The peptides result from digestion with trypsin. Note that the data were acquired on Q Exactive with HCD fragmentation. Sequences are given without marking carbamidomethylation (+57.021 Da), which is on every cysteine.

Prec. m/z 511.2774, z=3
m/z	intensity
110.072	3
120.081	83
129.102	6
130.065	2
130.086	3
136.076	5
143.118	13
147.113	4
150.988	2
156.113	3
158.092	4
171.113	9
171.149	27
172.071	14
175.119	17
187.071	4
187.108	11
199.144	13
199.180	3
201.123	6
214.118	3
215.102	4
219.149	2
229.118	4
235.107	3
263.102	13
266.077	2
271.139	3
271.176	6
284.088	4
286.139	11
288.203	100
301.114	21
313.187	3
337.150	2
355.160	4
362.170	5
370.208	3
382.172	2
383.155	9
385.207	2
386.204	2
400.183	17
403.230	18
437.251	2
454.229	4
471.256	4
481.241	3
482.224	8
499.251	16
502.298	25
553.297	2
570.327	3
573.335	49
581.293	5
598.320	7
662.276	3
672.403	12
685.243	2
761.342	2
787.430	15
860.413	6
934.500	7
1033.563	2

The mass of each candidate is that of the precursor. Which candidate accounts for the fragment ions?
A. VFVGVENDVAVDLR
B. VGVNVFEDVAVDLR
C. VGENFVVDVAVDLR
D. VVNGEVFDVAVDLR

D, sequence VVNGEVFDVAVDLR. How many b and y ions match? 8 for A, 9 for B, 10 for C and 15 for D.

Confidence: 0.99
Fragment matches: 175.119 = y1+, 288.203 = y2+, 403.230 = y3+, 502.298 = y4+, 573.335 = y5+, 672.403 = y6+, 787.430 = y7+, 934.500 = y8+, 1033.563 = y9+, 199.144 = b2+, 313.187 = b3+, 370.208 = b4+, 499.251 = b5+, 598.320 = b6+, 860.413 = b8+, 158.092 = y1-NH3+, 271.176 = y2-NH3+, 386.204 = y3-NH3+, 481.241 = b5-H2O+, 482.224 = b5-NH3+, 581.293 = b6-NH3+, 171.149 = a2+, 471.256 = a5+, 570.327 = a6+, 143.118 = internal VA-CO, 171.113 = internal VA, 172.071 = internal NG, 187.071 = internal GE, 187.108 = internal DV-CO, 201.123 = internal EV-CO, 214.118 = internal VN, 215.102 = internal DV, 229.118 = internal EV, 235.107 = internal FD-CO, 263.102 = internal FD, 271.139 = internal VNG, 286.139 = internal GEV, 301.114 = internal NGE, 362.170 = internal VFD, 385.207 = internal DVAV, 400.183 = internal VNGE, 120.081 = Imm-F